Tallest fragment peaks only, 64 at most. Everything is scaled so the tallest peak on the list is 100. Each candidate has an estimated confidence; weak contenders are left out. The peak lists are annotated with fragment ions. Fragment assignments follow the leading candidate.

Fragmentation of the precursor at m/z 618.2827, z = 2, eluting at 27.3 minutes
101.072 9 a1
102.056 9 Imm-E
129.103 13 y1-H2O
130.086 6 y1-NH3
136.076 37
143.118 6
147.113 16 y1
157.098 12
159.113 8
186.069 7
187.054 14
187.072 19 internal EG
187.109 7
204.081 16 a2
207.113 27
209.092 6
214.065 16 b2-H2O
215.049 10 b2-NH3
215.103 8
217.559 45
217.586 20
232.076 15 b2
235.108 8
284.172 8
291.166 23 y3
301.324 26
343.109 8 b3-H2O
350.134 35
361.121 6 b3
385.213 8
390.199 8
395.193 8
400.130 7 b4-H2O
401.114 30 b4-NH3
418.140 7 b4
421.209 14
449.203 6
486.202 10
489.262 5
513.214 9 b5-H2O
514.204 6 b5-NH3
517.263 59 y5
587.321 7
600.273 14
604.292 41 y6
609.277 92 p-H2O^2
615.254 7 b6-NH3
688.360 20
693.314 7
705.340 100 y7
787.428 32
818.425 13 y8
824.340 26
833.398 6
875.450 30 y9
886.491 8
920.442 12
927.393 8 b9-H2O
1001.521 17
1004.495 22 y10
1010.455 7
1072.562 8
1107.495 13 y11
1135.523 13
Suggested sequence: QCEGITSPEGSK (0.99)
Modifications: none; Chemical formula: C49H82N14O21S; Calculated mass: 1234.5500 Da; Error: +0.7 ppm; Explained intensity: 54%; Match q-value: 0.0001; Precursor neutral mass: 1234.551 Da; Residues the ladder does not order: P8-E9, G10-S11

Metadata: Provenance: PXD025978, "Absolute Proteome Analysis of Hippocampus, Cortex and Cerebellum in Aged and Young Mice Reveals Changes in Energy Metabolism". Biological source: Mus musculus. Conditions of this sample: strain: C57BL/10J; extract: SDS lysate, MED FASP LysC and trypsin digest. The protease here was trypsin. Fragmentation by HCD; spectra measured on Q Exactive HF.